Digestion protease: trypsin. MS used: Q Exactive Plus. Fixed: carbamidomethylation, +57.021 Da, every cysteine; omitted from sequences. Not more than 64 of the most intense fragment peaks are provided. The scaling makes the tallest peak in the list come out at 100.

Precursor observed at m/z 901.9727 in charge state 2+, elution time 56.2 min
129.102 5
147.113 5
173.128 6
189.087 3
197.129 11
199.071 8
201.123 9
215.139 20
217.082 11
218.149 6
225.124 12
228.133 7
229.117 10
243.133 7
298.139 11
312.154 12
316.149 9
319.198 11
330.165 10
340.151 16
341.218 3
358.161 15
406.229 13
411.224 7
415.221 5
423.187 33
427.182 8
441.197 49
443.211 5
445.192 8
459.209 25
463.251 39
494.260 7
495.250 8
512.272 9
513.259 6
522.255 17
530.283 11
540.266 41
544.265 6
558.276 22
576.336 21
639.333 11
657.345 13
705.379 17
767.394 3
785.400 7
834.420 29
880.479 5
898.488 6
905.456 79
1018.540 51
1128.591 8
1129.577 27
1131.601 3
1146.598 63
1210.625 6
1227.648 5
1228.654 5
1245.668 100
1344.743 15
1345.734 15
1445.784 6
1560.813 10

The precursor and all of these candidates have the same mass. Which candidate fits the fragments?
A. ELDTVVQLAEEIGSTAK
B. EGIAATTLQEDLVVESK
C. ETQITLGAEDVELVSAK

The answer is A, ELDTVVQLAEEIGSTAK.

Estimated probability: 0.99
Marked peaks:
ion	m/z
y1 +K	147.113
y2 +A	218.149
y3 +T	319.198
y4 +S	406.229
y5 +G	463.251
y6 +I	576.336
y7 +E	705.379
y8 +E	834.420
y9 +A	905.456
y10 +L	1018.540
y11 +Q	1146.598
y12 +V	1245.668
y13 +V	1344.743
y14 +T	1445.784
y15 +D	1560.813
b2 +EL	243.133
b3 +D	358.161
b4 +T	459.209
b5 +V	558.276
b6 +V	657.345
b7 +Q	785.400
b8 +L	898.488
y1-18	129.102
y2-17	201.123
y11-18	1128.591
y11-17	1129.577
y12-18	1227.648
b2-18	225.124
b3-18	340.151
b4-18	441.197
b5-18	540.266
b6-18	639.333
b7-18	767.394
b8-18	880.479
a2	215.139
a3	330.165
a5	530.283
internal ST	189.087
internal DT-18	199.071
internal DT	217.082
internal VQ	228.133
internal LD	229.117
internal DTV-18	298.139
internal DTV	316.149
internal VQL	341.218
internal DTVV	415.221
internal LAEE	443.211
y12-18 M+1	1228.654